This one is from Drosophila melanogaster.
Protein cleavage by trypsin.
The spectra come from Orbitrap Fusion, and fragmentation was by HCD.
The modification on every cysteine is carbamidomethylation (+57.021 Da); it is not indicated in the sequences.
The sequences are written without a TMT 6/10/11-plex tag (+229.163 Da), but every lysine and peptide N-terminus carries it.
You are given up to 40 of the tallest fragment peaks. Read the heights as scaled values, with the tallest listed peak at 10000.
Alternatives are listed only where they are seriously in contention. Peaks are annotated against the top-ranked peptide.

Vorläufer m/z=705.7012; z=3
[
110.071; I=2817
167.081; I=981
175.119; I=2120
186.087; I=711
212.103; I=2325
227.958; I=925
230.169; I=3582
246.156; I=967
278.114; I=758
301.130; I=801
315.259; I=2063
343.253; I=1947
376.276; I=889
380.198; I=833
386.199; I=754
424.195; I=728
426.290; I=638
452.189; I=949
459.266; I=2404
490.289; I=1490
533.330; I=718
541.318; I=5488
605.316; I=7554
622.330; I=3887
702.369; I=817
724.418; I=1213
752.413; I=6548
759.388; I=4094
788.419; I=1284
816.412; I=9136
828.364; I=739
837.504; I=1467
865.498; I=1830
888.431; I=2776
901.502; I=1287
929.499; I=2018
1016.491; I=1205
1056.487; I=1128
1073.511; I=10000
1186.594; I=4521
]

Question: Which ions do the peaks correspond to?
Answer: 1073.51 -> y9, 816.41 -> b5, 605.32 -> b3, 752.41 -> b5-CH4SO, 541.32 -> b3-CH4SO, 1186.59 -> y10, 759.39 -> y6, 622.33 -> y5, 230.17 -> cleaved tag, 110.07 -> Imm-H, 888.43 -> y7, 459.27 -> y4, 212.10 -> int PN, 175.12 -> y1, 315.26 -> a1, 929.50 -> b6, 343.25 -> b1, 865.50 -> b6-CH4SO, 490.29 -> b2, 901.50 -> a6, 788.42 -> a5, 1016.49 -> y8, 1056.49 -> y9-NH3, 246.16 -> y2, 452.19 -> int GQEH, 380.20 -> y6++, 702.37 -> b4, 301.13 -> int HY, 278.11 -> int YN, 186.09 -> int GQ, 426.29 -> b2-CH4SO

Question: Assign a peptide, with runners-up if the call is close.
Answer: IM(ox)DPNIIGQEHYNVAR (near certain, 99%)